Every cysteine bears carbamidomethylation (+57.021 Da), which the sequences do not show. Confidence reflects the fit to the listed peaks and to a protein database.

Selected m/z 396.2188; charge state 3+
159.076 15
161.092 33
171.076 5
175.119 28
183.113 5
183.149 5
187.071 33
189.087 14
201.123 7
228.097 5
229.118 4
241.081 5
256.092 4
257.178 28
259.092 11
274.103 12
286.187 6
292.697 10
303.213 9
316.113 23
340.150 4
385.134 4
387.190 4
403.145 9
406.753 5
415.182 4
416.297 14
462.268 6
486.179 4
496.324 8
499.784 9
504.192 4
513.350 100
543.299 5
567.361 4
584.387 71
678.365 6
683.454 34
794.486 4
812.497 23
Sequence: TSGEEVAPLKR
Assignment confidence: 99%
Other candidates: -
PTMs: none; Calculated mass: 1185.6354 Da; Precursor mass error: -0.7 ppm; Intensity explained: 95%; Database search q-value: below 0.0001; Protein match: Succinate dehydrogenase flavoprotein subunit (sdhA, Q9I3D5); Protein's organism: Pseudomonas aeruginosa; Precursor neutral mass: 1185.635 Da; Order not fixed by the main ion series: G3-E4
Peak labels:
159.076 15 int. GE-28
161.092 33 a2
171.076 5 b2-18
175.119 28 y1
183.113 5 n/a
183.149 5 n/a
187.071 33 int. GE
189.087 14 b2
201.123 7 int. EV-28
228.097 5 b3-18
229.118 4 int. EV
241.081 5 int. EE-18
256.092 4 int. SGE-18
257.178 28 y4^2+
259.092 11 int. EE
274.103 12 int. SGE
286.187 6 y2-17
292.697 10 y5^2+
303.213 9 y2
316.113 23 int. GEE
340.150 4 n/a
385.134 4 n/a
387.190 4 n/a
403.145 9 int. SGEE
406.753 5 y7^2+
415.182 4 int. GEEV
416.297 14 y3
462.268 6 y8-18^2+
486.179 4 b5-18
496.324 8 y4-17
499.784 9 y9^2+
504.192 4 b5
513.350 100 y4
543.299 5 y10^2+
567.361 4 y5-17
584.387 71 y5
678.365 6 n/a
683.454 34 y6
794.486 4 y7-18
812.497 23 y7

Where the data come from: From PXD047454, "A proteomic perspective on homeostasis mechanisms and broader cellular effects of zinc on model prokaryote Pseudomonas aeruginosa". Sample species: Pseudomonas aeruginosa PAO1. The sample: material: cells; medium: M9 minimal medium; time: 16 h (mid-log phase). The sample was digested using trypsin. The instrument used was Q Exactive.